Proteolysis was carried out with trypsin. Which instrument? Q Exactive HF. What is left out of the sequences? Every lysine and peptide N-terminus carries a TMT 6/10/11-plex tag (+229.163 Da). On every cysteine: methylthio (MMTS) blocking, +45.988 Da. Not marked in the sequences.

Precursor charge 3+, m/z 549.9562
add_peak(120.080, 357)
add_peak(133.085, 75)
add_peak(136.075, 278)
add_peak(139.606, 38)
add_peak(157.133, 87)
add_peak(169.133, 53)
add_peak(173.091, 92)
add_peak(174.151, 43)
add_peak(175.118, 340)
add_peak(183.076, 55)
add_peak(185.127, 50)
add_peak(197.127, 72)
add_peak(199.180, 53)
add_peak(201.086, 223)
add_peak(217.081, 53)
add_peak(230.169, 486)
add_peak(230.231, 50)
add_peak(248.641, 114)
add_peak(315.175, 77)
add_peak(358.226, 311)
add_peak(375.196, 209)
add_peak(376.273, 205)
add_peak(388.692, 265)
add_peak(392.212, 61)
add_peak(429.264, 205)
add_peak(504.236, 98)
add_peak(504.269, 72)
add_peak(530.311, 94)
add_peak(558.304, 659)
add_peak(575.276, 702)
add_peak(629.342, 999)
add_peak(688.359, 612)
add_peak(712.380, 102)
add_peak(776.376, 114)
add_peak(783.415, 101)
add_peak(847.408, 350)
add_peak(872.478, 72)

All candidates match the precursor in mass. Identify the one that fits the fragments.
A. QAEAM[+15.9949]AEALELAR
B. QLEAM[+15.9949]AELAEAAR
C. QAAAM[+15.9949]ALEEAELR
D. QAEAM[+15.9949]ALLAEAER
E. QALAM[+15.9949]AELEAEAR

D fits best. Tally of matched b and y ions: 8 for A, 2 for B, 3 for C, 12 for D and 6 for E.

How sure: confident, 99%
Matched peaks:
157.133	internal AL-CO
173.091	internal AE-CO
175.118	y1
183.076	internal AE-H2O
185.127	internal AL
201.086	internal AE
230.169	intact tag
358.226	b1
375.196	y3
429.264	b2
504.236	y4
530.311	a3
558.304	b3
575.276	y5
629.342	b4
688.359	y6
712.380	b5-CH4SO
776.376	b5
783.415	b6-CH4SO
847.408	b6
872.478	y8